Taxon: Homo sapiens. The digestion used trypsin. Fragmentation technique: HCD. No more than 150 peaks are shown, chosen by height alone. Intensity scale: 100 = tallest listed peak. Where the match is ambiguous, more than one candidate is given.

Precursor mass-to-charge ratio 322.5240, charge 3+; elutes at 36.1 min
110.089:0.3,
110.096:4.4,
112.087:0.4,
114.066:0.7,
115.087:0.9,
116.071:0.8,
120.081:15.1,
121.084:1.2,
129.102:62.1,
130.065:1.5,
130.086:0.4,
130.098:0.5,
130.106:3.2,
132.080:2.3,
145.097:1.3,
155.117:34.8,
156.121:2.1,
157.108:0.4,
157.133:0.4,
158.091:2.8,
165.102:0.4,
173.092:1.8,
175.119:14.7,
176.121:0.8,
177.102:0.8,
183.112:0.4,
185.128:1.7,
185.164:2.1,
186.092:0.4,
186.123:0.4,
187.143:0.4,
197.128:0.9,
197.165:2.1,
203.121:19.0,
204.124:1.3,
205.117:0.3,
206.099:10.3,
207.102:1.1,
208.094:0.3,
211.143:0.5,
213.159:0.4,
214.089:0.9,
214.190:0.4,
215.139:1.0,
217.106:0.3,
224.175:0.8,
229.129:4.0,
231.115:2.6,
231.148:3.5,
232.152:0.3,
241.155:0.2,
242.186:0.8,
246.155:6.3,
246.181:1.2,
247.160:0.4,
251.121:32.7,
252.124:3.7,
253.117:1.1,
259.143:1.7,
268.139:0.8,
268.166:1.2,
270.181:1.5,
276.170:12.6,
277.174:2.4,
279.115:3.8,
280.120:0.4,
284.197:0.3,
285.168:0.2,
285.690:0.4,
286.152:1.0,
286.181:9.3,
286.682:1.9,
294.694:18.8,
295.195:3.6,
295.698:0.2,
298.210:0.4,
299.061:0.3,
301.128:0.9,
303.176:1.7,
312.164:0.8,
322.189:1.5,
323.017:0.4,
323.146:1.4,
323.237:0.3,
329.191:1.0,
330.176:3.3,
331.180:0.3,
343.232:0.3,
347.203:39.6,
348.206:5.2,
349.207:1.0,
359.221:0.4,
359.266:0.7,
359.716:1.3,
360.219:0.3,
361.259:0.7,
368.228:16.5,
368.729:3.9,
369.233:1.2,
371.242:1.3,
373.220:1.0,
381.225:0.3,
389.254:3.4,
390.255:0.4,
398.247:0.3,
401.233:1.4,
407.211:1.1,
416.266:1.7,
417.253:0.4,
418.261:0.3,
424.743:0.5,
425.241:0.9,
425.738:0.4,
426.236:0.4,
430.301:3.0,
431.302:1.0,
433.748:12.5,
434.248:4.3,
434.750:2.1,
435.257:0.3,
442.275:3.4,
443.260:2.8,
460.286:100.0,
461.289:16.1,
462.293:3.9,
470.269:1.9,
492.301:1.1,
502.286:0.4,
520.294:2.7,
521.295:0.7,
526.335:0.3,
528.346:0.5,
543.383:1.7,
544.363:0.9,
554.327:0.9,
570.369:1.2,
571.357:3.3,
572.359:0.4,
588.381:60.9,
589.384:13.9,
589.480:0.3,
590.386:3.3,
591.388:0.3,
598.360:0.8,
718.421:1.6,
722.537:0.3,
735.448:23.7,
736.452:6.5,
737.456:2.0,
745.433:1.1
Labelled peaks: {"175.119": "y1", "246.155": "y2", "347.203": "y3", "460.286": "y4", "588.381": "y5", "294.694": "y5++", "735.448": "y6", "368.228": "y6++", "433.748": "y7++", "231.115": "b2", "157.108": "y1-H2O", "158.091": "y1-NH3", "229.129": "y2-NH3", "329.191": "y3-H2O", "330.176": "y3-NH3", "165.102": "y3-H2O++", "442.275": "y4-H2O", "443.260": "y4-NH3", "570.369": "y5-H2O", "571.357": "y5-NH3", "285.690": "y5-H2O++", "286.181": "y5-NH3++", "718.421": "y6-NH3", "359.221": "y6-H2O++", "359.716": "y6-NH3++", "424.743": "y7-H2O++", "203.121": "a2", "145.097": "internal-TA-CO", "173.092": "internal-TA", "187.143": "internal-IT-CO", "197.128": "internal-IT-H2O", "214.190": "internal-KI-CO", "215.139": "internal-IT", "242.186": "internal-KI", "251.121": "internal-MF-CO", "276.170": "internal-FK", "279.115": "internal-MF", "343.232": "internal-KIT", "389.254": "internal-FKI", "407.211": "internal-MFK", "520.294": "internal-MFKI", "112.087": "imm(R-NH3)", "120.081": "imm(F)", "121.084": "imm(F) isotope", "176.121": "y1 isotope", "204.124": "a2 isotope", "247.160": "y2 isotope", "252.124": "internal-MF-CO isotope", "277.174": "internal-FK isotope", "280.120": "internal-MF isotope", "286.682": "y5-NH3++ isotope", "295.195": "y5++ isotope", "295.698": "y5++ 2nd isotope", "331.180": "y3-NH3 isotope", "348.206": "y3 isotope", "349.207": "y3 2nd isotope", "360.219": "y6-NH3++ isotope", "368.729": "y6++ isotope", "369.233": "y6++ 2nd isotope", "390.255": "internal-FKI isotope", "434.248": "y7++ isotope", "434.750": "y7++ 2nd isotope", "461.289": "y4 isotope", "462.293": "y4 2nd isotope", "521.295": "internal-MFKI isotope", "572.359": "y5-NH3 isotope", "589.384": "y5 isotope", "590.386": "y5 2nd isotope", "591.388": "y5 3rd isotope", "736.452": "y6 isotope", "737.456": "y6 2nd isotope"}
Proposed sequence: VMFKITAR (99%)
Precursor error: -2.7 ppm; Explained intensity: 74%; Species: Homo sapiens; Precursor neutral mass: 964.550 Da; Order not shown by the fragments: none